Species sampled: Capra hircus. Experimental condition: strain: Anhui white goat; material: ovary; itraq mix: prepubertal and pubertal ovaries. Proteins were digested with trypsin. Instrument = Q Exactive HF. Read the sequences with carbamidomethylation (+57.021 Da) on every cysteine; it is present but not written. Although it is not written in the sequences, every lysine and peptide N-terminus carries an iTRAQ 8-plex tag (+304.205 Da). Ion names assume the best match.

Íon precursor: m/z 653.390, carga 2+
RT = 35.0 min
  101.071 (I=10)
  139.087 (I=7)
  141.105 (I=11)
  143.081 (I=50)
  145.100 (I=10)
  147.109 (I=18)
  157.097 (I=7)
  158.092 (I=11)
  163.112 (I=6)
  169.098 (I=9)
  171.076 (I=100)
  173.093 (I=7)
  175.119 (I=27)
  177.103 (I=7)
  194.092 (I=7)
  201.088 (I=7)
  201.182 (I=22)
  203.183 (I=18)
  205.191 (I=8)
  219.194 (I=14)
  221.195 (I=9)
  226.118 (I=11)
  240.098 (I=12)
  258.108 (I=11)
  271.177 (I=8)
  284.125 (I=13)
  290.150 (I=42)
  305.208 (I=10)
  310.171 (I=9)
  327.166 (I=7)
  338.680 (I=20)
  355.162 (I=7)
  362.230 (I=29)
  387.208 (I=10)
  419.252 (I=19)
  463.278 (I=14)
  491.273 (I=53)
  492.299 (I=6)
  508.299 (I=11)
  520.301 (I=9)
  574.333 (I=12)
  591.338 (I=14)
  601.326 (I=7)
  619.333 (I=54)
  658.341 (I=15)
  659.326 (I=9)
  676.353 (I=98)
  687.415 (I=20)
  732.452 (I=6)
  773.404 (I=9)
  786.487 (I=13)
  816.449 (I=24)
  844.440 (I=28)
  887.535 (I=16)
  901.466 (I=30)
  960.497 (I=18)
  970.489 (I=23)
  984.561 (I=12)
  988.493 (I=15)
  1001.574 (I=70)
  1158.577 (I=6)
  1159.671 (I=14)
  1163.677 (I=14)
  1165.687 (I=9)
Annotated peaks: 101.071 = Imm-Q; 158.092 = y1-17; 175.119 = y1; 271.177 = y2-17; 419.252 = b1; 492.299 = a2; 520.301 = b2; 574.333 = y5; 687.415 = y6; 732.452 = b4; 786.487 = y7; 887.535 = y8; 1001.574 = b7-17
Top candidate: NTVLSAQLR
Assignment confidence: 99%
Elemental formula: C49[13C]7H100N17[15N]O17
Matched intensity: 19%
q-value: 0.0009
Measured neutral mass: 1304.765 Da